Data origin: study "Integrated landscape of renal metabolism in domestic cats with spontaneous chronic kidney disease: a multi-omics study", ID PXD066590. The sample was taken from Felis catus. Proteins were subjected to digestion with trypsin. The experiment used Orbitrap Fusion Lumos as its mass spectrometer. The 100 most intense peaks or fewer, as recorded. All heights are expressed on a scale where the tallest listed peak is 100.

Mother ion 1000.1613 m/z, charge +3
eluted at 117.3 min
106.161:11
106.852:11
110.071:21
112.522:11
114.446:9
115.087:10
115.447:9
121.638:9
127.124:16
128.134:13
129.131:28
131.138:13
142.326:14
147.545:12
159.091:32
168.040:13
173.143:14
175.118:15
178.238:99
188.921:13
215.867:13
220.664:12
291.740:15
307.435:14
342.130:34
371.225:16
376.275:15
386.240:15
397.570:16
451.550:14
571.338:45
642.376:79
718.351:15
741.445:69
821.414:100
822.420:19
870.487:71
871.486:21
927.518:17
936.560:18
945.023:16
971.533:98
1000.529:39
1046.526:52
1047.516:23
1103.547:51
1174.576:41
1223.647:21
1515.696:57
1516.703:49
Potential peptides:
1) [TMT6plex]-AAAQAVETPGWTAPEDAGPQPGSYEIR [90%]
Modifications: a TMT 6/10/11-plex tag on the N-terminus
Calculated mass: 2997.4671 Da
Precursor error: -1.7 ppm
Explained intensity: 63%
Bonds covered: 11 of 26
Peak identities: [(175.118, "y1 +R"), (821.414, "y7"), (1046.526, "y9 +PQ"), (1103.547, "y10 +G"), (1174.576, "y11 +A"), (1515.696, "y14 +PED"), (571.338, "b4"), (642.376, "b5 +A"), (741.445, "b6 +V"), (870.487, "b7 +E"), (971.533, "b8 +T"), (342.130, "int PED"), (159.091, "imm(W)"), (127.124, "reporter"), (128.134, "reporter"), (129.131, "reporter"), (131.138, "reporter"), (822.420, "y7 13C"), (871.486, "b7 13C"), (1516.703, "y14 13C")]